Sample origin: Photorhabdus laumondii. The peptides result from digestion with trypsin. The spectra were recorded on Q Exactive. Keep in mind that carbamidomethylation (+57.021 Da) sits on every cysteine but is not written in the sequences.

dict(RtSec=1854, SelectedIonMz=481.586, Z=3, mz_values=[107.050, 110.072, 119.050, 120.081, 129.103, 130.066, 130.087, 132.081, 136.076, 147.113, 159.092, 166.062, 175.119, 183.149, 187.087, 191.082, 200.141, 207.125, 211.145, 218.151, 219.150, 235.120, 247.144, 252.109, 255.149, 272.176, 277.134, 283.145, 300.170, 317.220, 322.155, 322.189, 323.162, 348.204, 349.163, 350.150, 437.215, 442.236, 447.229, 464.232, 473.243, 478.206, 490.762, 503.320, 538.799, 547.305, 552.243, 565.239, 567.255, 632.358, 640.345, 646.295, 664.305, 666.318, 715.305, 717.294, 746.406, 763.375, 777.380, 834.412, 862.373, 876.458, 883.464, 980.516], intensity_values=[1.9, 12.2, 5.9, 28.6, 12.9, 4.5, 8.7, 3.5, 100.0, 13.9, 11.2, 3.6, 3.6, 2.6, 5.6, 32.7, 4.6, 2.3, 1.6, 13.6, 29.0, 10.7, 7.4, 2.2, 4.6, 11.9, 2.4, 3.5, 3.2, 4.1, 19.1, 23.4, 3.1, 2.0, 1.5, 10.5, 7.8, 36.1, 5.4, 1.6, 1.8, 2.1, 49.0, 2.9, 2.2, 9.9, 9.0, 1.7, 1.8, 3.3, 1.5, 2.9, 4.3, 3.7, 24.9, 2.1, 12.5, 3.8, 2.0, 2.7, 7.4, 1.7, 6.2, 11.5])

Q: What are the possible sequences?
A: {"YWLPHNESVVAK": "almost certain, 99%"}

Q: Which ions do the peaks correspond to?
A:
147.11: y(1)
218.15: y(2)
317.22: y(3)
503.32: y(5)
632.36: y(6)
746.41: y(7)
883.46: y(8)
442.24: y(8)^2
980.52: y(9)
490.76: y(9)^2
547.31: y(10)^2
640.35: y(11)^2
350.15: b(2)
129.10: y(1)-H2O
130.09: y(1)-NH3
200.14: y(2)-H2O
322.16: a(2)
183.15: internal-LP-CO
207.13: internal-PH-CO
211.15: internal-LP
235.12: internal-PH
252.11: internal-HN
272.18: internal-WL-CO
300.17: internal-WL
348.20: internal-LPH
349.16: internal-PHN
478.21: internal-PHNE
565.24: internal-PHNES
664.31: internal-PHNESV
110.07: immonium H
136.08: immonium Y
159.09: immonium W
323.16: a(2)+i